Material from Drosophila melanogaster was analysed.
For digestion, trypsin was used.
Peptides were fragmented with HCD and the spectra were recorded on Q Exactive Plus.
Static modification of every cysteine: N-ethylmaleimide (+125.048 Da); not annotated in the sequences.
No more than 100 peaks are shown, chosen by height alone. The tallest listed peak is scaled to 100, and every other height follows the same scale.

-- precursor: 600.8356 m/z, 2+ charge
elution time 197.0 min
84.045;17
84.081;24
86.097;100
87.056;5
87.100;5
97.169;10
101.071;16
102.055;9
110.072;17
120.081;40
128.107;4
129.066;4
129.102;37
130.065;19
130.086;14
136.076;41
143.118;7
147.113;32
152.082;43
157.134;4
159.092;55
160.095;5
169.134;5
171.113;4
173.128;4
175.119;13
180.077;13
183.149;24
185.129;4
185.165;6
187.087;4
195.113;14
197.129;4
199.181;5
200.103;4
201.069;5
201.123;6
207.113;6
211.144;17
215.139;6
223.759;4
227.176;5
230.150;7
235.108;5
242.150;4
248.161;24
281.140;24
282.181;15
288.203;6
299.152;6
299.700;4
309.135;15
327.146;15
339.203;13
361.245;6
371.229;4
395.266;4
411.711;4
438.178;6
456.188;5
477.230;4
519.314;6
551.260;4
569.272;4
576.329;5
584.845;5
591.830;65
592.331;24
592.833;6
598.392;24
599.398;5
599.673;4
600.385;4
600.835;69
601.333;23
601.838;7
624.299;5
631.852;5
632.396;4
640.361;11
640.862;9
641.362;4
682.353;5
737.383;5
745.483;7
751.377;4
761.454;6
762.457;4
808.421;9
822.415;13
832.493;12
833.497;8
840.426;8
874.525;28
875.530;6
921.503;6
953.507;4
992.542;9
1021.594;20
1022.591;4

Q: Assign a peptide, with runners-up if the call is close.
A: (ac)-HFELLSALTK, probability 0.85

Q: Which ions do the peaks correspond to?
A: 84.045 = immonium E-18, 84.081 = immonium K-17, 86.097 = immonium L/I, 87.100 = immonium L/I iso1, 102.055 = immonium E, 110.072 = immonium H, 120.081 = immonium F, 129.102 = y1-18, 130.086 = y1-17, 147.113 = y1, 152.082 = a1, 157.134 = AL-28 internal, 173.128 = LS-28 internal, 180.077 = b1, 185.129 = AL internal, 197.129 = LT-18 internal, 199.181 = LL-28 internal, 201.123 = LS internal, 215.139 = LT internal, 227.176 = LL internal, 230.150 = y2-18, 248.161 = y2, 299.152 = a2, 309.135 = b2-18, 327.146 = b2, 361.245 = y3, 411.711 = b7-18^2, 438.178 = b3-18, 456.188 = b3, 519.314 = y5, 551.260 = b4-18, 569.272 = b4, 591.830 = precursor-18^2, 592.331 = precursor-18^2 iso1, 592.833 = precursor-18^2 iso2, 600.835 = precursor^2, 601.333 = precursor^2 iso1, 601.838 = precursor^2 iso2, 632.396 = y6, 682.353 = b5, 745.483 = y7, 751.377 = b6-18, 822.415 = b7-18, 840.426 = b7, 874.525 = y8, 875.530 = y8 iso1, 953.507 = b8, 1021.594 = y9, 1022.591 = y9 iso1

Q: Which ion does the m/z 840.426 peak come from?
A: m/z 840.426 is due to b7, that is, the first 7 residues (HFELLSA), charge 1+.